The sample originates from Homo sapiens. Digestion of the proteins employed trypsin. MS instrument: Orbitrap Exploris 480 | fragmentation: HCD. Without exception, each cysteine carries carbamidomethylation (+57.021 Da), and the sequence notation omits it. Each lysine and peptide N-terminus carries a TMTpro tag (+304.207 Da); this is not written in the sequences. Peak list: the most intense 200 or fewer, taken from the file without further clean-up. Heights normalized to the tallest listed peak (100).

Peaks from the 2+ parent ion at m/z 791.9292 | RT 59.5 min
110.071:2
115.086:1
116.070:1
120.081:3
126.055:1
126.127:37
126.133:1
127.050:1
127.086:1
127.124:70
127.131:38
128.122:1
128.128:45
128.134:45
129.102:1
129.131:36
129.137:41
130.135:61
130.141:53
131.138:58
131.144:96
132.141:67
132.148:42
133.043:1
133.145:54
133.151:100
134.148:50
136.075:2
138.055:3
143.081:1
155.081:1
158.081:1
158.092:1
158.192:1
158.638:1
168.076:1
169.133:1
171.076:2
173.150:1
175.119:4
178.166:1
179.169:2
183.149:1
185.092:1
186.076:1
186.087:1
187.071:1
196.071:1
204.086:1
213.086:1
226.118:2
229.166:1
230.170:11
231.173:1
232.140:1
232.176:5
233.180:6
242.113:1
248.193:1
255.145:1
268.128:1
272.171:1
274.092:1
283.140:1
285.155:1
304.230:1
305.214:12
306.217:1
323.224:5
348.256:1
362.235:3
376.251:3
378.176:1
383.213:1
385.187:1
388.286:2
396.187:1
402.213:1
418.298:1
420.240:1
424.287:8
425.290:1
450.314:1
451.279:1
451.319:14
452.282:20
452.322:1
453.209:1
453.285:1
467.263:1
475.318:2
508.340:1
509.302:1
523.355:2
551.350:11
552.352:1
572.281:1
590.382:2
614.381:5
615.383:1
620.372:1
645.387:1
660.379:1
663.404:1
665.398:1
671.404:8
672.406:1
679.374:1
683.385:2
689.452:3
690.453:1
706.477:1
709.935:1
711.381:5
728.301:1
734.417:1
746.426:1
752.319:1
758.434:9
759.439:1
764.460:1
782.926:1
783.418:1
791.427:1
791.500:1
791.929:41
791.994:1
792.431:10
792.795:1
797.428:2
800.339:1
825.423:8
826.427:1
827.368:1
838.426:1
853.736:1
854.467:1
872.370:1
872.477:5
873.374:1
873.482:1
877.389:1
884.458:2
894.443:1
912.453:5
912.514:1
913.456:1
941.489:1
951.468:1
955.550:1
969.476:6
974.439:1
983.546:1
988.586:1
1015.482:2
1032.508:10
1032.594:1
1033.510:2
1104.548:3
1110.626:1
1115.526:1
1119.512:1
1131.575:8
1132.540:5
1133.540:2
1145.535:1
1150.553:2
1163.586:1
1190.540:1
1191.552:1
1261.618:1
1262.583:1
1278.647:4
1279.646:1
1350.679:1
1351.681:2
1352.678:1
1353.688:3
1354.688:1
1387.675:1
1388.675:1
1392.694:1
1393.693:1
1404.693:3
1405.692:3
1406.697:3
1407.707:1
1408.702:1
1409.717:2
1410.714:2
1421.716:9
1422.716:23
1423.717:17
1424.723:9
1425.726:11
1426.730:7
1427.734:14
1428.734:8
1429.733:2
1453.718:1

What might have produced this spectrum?
FVCNSGYK
Probability correct: 0.99

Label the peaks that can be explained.
  120.081 immonium F
  126.127 reporter
  126.133 reporter
  127.124 reporter
  127.131 reporter
  128.122 reporter
  128.128 reporter
  128.134 reporter
  129.131 reporter
  129.137 reporter
  130.135 reporter
  130.141 reporter
  131.138 reporter
  131.144 reporter
  132.141 reporter
  132.148 reporter
  133.043 immonium C(cam)
  133.145 reporter
  133.151 reporter
  134.148 reporter
  136.075 immonium Y
  305.214 intact tag
  306.217 intact tag isotope
  424.287 a1
  425.290 a1 isotope
  451.319 y1
  452.282 b1
  452.322 y1 isotope
  453.285 b1 isotope
  523.355 a2
  551.350 b2
  552.352 b2 isotope
  614.381 y2
  615.383 y2 isotope
  671.404 y3
  672.406 y3 isotope
  683.385 a3
  711.381 b3
  758.434 y4
  759.439 y4 isotope
  782.926 precursor-H2O++
  783.418 precursor-NH3++
  791.929 precursor++
  792.431 precursor++ isotope
  797.428 a4
  825.423 b4
  826.427 b4 isotope
  854.467 y5-H2O
  872.477 y5
  873.482 y5 isotope
  884.458 a5
  894.443 b5-H2O
  912.453 b5
  913.456 b5 isotope
  951.468 b6-H2O
  969.476 b6
  1015.482 y6-NH3
  1032.508 y6
  1033.510 y6 isotope
  1104.548 a7
  1131.575 y7
  1132.540 b7
  1133.540 b7 isotope

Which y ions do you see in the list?
y1, y2, y3, y4, y5, y6 and y7.

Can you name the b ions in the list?
b1, b2, b3, b4, b5, b6 and b7.